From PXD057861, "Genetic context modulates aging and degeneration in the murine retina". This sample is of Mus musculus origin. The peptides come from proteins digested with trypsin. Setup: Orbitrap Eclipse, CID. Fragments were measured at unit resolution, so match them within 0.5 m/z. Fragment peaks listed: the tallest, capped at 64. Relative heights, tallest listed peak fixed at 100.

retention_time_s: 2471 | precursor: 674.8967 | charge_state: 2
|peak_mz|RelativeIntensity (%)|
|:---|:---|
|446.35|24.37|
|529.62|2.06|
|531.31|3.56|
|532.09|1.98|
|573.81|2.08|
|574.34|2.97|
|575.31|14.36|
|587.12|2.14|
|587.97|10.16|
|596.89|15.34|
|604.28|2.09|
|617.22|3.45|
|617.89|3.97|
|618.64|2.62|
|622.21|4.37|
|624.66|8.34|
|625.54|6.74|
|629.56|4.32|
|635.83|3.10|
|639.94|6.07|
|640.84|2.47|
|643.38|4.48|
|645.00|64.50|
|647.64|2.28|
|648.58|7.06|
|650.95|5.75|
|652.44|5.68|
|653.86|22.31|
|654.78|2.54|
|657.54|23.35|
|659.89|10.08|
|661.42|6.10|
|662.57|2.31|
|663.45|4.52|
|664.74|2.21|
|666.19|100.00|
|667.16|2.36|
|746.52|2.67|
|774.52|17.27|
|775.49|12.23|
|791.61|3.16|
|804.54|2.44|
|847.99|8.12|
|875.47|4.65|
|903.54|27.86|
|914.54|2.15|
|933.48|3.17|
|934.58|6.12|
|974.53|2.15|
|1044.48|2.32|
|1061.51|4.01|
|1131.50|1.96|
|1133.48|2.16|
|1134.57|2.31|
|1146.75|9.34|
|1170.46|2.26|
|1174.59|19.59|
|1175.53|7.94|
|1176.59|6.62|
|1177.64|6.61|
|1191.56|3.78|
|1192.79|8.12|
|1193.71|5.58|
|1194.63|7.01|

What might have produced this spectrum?
  (tmtpro)-LRAEEASLR, probability 0.98

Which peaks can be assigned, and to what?
446.35 -> y4; 575.31 -> y5; 574.34 -> b2; 774.52 -> b4; 903.54 -> b5; 974.53 -> b6; 1061.51 -> b7; 1174.59 -> b8; 587.97 -> b8++; 914.54 -> y8-NH3; 1146.75 -> a8; 666.19 -> parent-H2O++; 1175.53 -> b8 isotope

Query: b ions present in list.
b2, b4, b5, b6, b7 and b8.

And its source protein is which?
Rootletin (Crocc, Q8CJ40), residues 728 to 736.